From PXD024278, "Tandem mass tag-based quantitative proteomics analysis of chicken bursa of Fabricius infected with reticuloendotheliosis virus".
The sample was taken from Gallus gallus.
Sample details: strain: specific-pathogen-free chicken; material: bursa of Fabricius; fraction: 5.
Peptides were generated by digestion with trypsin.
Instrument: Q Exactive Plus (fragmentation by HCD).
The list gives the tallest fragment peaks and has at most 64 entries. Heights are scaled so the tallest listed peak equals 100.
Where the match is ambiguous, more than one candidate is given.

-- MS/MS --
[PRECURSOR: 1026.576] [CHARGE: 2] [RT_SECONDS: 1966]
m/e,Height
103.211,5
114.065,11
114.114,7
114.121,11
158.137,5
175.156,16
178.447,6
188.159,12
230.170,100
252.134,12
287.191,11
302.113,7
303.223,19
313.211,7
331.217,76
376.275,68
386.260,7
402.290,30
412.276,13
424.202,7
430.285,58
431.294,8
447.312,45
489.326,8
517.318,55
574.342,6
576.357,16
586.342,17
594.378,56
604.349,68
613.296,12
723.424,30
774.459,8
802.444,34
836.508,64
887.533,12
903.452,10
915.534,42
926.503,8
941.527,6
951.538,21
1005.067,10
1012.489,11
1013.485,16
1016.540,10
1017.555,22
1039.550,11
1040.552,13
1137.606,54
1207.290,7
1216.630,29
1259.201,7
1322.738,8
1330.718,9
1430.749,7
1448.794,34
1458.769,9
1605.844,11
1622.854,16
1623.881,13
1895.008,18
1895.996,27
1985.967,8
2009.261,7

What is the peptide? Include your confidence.
1. [+229.1629]-TVSSPTIWDLEFAK[+229.1629] | almost certain, 99%

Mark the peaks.
376.275 y1 +K[+229.1629], 447.312 y2 +A, 594.378 y3 +F, 723.424 y4 +E, 836.508 y5 +L, 951.538 y6 +D, 1137.606 y7 +W, 1448.794 y10 +PTI, 1622.854 y12 +SS, 331.217 b1 +[+229.1629]-T, 430.285 b2 +V, 517.318 b3 +S, 604.349 b4 +S, 802.444 b6 +PT, 915.534 b7 +I, 1216.630 b9 +WD, 1458.769 b11 +LE, 1605.844 b12 +F, 412.276 b2-H2O, 586.342 b4-H2O, 303.223 a1, 402.290 a2, 489.326 a3, 576.357 a4, 774.459 a6, 887.533 a7, 1017.555 prec-H2O²⁺, 302.113 internal-WD, 613.296 internal-PTIWD, 230.170 tag ion

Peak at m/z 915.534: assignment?
The ion b7 accounts for m/z 915.534: the first 7 residues (TVSSPTI), charge 1+.